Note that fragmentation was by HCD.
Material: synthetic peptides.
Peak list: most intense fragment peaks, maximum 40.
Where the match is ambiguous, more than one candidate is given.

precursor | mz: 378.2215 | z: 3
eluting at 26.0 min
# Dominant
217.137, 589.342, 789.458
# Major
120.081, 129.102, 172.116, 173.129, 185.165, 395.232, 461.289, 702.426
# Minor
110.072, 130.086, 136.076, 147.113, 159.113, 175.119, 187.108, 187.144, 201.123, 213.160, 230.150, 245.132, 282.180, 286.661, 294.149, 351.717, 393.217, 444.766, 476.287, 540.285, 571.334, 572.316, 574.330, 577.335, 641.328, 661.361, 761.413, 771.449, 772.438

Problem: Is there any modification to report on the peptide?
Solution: No modifications to list.

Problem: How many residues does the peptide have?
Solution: It has 10 residues.

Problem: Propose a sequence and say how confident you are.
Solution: MLVSIQARSK, 0.99

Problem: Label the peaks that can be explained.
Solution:
y1-H2O	129.102
y1-NH3	130.086
y1	147.113
internal VS-CO	159.113
internal SI-CO	173.129
internal LV-CO	185.165
internal VS	187.108
internal SI	201.123
internal LV	213.160
a2	217.137
b2	245.132
y5-NH3++	286.661
y6++	351.717
y7++	395.232
y8++	444.766
y5-H2O	571.334
y5-NH3	572.316
y5	589.342
y6	702.426
y7-H2O	771.449
y7-NH3	772.438
y7	789.458

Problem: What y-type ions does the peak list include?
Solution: y1, y5, y6, y7 and y8.